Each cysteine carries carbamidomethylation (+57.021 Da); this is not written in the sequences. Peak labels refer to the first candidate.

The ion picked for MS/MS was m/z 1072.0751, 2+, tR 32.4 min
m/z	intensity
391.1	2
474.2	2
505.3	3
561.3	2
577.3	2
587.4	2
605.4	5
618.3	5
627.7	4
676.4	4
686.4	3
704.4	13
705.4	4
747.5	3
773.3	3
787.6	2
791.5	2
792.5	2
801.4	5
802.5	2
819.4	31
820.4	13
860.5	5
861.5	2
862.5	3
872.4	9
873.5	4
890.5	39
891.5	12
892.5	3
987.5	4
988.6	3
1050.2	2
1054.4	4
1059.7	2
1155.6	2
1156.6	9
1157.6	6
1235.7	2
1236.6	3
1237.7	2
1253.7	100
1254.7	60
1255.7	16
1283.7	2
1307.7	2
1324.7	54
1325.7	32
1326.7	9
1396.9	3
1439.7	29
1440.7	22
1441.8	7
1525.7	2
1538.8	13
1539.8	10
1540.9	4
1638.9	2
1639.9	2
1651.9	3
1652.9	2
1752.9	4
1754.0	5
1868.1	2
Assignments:
505.3: y5
618.3: y6
747.5: y7
860.5: y8
1156.6: y11
1253.7: y12
1324.7: y13
1439.7: y14
1538.8: y15
1651.9: y16
1752.9: y17
391.1: b3
605.4: b5
704.4: b6
819.4: b7
890.5: b8
987.5: b9
1155.6: b11
1283.7: b12
1396.9: b13
1525.7: b14
1638.9: b15
1235.7: y12-18
1236.6: y12-17
1307.7: y13-17
474.2: b4-18
587.4: b5-18
686.4: b6-18
801.4: b7-18
872.4: b8-18
577.3: a5
676.4: a6
791.5: a7
862.5: a8
705.4: b6 isotope
820.4: b7 isotope
861.5: y8 isotope
891.5: b8 isotope
1157.6: y11 isotope
1237.7: y12-17 isotope
1254.7: y12 isotope
1325.7: y13 isotope
1440.7: y14 isotope
1539.8: y15 isotope
1639.9: b15 isotope
1652.9: y16 isotope
1754.0: y17 isotope
Leading candidate: KFDTLVDAPPAQLELGTATR
Probability correct: 99%
Could also be: none close
Mods: none
Calculated mass: 2142.1321 Da
Explained intensity: 88%
Bonds covered: 12 of 19
Measured neutral mass: 2142.136 Da

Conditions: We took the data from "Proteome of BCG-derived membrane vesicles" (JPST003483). The sample was obtained from Mycobacterium tuberculosis variant bovis BCG. Recorded for this sample: strain: BCG; material: membrane vesicles; extract: SDS-PAGE in-gel tryptic digest. The sample was digested using trypsin. Data acquired on LTQ Orbitrap Velos Pro. Fragments were measured at unit resolution, so match them within 0.5 m/z.